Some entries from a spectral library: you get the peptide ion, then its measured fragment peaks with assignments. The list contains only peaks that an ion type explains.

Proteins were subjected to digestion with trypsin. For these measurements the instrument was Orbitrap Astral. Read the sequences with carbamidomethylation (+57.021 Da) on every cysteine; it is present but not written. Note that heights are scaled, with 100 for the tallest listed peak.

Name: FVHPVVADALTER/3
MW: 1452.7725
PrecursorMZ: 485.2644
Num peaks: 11
120.0805 39 F immonium
175.1188 43 y1
384.2032 37 b3
405.2093 100 y3
518.2927 61 y4
580.3244 29 b5
589.3291 35 y5
679.3915 28 b6
704.3563 30 y6
865.4547 44 b8
936.4947 29 b9
Assignment confidence: 0.99

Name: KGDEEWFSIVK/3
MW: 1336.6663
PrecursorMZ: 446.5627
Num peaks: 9
120.0805 100 F immonium
129.1019 24 y1-H2O
147.1123 39 y1
159.0914 93 W immonium
246.1803 38 y2
359.2628 25 y3
559.2342 56 b5
593.3651 64 y5
745.3123 23 b6
Assignment confidence: 0.99